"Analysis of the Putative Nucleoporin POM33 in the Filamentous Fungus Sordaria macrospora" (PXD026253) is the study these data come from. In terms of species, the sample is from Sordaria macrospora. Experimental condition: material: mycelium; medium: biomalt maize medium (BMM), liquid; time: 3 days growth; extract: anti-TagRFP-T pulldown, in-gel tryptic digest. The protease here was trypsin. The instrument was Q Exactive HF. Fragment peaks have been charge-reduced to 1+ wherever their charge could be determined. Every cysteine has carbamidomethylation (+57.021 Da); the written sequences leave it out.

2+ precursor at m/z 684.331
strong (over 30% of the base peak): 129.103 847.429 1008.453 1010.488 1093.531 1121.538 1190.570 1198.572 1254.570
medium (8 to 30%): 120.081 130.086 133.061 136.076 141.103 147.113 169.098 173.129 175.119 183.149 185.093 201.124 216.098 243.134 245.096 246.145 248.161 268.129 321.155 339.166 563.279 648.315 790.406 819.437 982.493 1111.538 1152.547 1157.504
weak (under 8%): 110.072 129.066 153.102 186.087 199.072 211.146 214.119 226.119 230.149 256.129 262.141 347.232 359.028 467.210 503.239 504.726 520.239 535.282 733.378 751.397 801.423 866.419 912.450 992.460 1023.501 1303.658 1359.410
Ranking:
#1 LPM[Oxidation]GSDEQFVTK [99%]
Elemental formula: C59H94N14O21S
Calculated mass: 1366.6439 Da
Matched intensity: 37%
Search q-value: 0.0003
Assignments: 147.11 -> y1; 248.16 -> y2; 347.23 -> y3; 751.40 -> y6; 866.42 -> y7; 1010.49 -> y9; 1157.50 -> y10; 1254.57 -> y11; 211.15 -> b2; 129.10 -> y1-H2O; 130.09 -> y1-NH3; 230.15 -> y2-H2O; 733.38 -> y6-H2O; 992.46 -> y9-H2O; 1190.57 -> y11-CH4SO; 183.15 -> a2; 120.08 -> imm. F